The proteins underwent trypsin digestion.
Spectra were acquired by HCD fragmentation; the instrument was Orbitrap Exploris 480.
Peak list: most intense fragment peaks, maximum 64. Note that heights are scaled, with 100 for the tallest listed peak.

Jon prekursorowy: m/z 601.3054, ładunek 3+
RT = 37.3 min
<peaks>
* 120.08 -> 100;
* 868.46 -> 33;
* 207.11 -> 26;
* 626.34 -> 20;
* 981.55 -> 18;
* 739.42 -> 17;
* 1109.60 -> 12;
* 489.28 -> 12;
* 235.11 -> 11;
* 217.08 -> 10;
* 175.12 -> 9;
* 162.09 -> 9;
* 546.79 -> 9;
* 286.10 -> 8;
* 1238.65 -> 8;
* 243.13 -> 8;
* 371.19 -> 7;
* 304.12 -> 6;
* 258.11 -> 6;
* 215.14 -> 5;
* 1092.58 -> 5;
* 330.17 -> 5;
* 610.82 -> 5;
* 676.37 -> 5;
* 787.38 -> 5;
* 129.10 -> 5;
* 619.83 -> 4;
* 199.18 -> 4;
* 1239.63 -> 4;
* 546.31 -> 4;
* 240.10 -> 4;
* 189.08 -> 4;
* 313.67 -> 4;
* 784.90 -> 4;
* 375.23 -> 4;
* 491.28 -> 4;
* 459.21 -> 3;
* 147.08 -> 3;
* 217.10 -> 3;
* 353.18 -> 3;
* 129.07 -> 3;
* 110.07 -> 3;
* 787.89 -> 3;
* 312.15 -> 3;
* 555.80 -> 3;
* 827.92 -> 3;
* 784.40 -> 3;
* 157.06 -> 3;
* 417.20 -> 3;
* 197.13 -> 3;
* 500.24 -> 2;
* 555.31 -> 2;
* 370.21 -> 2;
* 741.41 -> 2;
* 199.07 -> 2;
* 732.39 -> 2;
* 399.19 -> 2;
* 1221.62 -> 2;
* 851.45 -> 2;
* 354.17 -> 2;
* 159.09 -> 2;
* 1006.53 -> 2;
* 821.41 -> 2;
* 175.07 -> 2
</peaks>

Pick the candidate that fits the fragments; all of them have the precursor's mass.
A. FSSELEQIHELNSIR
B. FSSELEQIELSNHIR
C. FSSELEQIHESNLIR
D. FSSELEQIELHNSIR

The answer is D, FSSELEQIELHNSIR. A count of matched b and y ions gives 14 for A, 16 for B, 12 for C and 18 for D.

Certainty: very high
Peak annotations: 110.07 (immonium H), 120.08 (immonium F), 147.08 (internal SS-CO), 157.06 (internal SS-H2O), 175.07 (internal SS), 175.12 (y1), 199.07 (internal SE-H2O), 207.11 (a2), 215.14 (internal EL-CO), 217.08 (internal SE), 235.11 (b2), 240.10 (internal EQ-H2O), 243.13 (internal EL), 258.11 (internal EQ), 312.15 (internal SEL-H2O), 313.67 (y5(2+)), 330.17 (internal SEL), 353.18 (internal LEQ-H2O), 370.21 (y6(2+)), 371.19 (internal LEQ), 375.23 (y3), 417.20 (internal SSEL), 459.21 (internal SELE), 489.28 (y4), 491.28 (y8(2+)), 500.24 (internal ELEQ), 546.79 (y9-NH3(2+)), 555.31 (y9(2+)), 555.80 (y9(2+) isotope), 610.82 (y10-H2O(2+)), 619.83 (y10(2+)), 626.34 (y5), 676.37 (y11(2+)), 739.42 (y6), 784.40 (y13(2+)), 784.90 (y13(2+) isotope), 827.92 (y14(2+)), 868.46 (y7), 981.55 (y8), 1092.58 (y9-NH3), 1109.60 (y9), 1221.62 (y10-NH3), 1238.65 (y10)